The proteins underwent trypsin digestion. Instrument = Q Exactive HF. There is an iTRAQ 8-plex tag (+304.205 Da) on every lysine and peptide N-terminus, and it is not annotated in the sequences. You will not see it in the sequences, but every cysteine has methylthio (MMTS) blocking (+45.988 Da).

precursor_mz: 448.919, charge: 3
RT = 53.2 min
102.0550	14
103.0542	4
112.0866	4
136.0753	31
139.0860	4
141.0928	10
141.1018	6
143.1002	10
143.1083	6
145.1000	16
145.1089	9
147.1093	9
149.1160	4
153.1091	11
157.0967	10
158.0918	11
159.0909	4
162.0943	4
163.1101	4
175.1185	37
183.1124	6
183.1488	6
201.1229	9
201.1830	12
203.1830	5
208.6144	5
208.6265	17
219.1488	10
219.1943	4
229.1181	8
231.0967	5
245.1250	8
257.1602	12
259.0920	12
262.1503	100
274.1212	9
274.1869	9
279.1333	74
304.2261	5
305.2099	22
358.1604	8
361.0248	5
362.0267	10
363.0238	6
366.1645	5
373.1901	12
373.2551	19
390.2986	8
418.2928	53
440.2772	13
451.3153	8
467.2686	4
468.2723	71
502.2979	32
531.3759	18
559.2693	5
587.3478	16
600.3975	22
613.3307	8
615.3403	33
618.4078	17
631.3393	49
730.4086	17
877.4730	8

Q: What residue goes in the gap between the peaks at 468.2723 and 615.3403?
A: The gap amounts to 147.0680; the matching residue is phenylalanine (F) at residue mass 147.0684.

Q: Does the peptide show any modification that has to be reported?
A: No, none.

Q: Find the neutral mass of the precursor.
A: In daltons, 1343.735, from (m/z − 1.00728) × 3.

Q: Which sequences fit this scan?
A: YFVEEVVR (confident)

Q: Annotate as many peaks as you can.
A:
175.1185: y_1
274.1869: y_2
373.2551: y_3
502.2979: y_4
631.3393: y_5
730.4086: y_6
877.4730: y_7
468.2723: b_1
615.3403: b_2
158.0918: y_1-NH3
257.1602: y_2-NH3
613.3307: y_5-H2O
440.2772: a_1
587.3478: a_2
358.1604: int(VEE)
102.0550: E immonium
112.0866: R-NH3 immonium
136.0753: Y immonium
305.2099: whole tag

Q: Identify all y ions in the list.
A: y1, y2, y3, y4, y5, y6 and y7.

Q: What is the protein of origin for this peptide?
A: Sucrose-phosphate synthase (CFC21_056854, A0A9R1KBJ8), residues 52 to 59; the same sequence is also encoded elsewhere (other genes: 3).